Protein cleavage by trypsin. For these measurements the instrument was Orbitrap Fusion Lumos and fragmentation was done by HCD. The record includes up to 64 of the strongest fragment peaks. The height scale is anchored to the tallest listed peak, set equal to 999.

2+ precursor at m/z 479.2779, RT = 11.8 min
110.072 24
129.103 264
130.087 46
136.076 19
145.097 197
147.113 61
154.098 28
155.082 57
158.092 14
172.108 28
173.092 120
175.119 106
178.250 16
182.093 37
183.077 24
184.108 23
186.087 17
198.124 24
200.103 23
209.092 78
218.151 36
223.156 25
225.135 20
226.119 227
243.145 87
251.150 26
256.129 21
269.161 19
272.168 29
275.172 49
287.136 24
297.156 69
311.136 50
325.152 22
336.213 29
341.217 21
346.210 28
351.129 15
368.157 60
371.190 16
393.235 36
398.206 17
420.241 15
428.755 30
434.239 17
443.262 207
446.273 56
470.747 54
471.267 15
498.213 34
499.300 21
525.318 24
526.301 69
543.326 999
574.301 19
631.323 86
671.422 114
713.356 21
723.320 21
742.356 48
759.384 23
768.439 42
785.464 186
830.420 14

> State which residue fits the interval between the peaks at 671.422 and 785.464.
The gap comes to 114.042. The residue that fits is asparagine (N), residue mass 114.043.

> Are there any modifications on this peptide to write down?
The answer is no.

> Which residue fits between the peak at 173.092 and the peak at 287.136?
The residue mass of asparagine (N) is 114.043, which matches the gap of 114.044.

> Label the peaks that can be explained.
{"a2": 145.097, "b2-H2O": 155.082, "y1-NH3": 158.092, "b2": 173.092, "y1": 175.119, "internal AN": 186.087, "internal NK": 243.145, "internal PGT": 256.129, "y5++": 272.168, "b3": 287.136, "y6++": 336.213, "y7++": 393.235, "b4-NH3": 398.206, "y8-NH3++": 420.241, "y8++": 428.755, "y4": 446.273, "y5-H2O": 525.318, "y5-NH3": 526.301, "y5": 543.326, "y6": 671.422, "y7-NH3": 768.439, "y7": 785.464}

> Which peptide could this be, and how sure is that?
TANKPGTIR
ID confidence: 0.99

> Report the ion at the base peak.
Identity of m/z 543.326: y5 - the last 5 residues (PGTIR), charge 1+.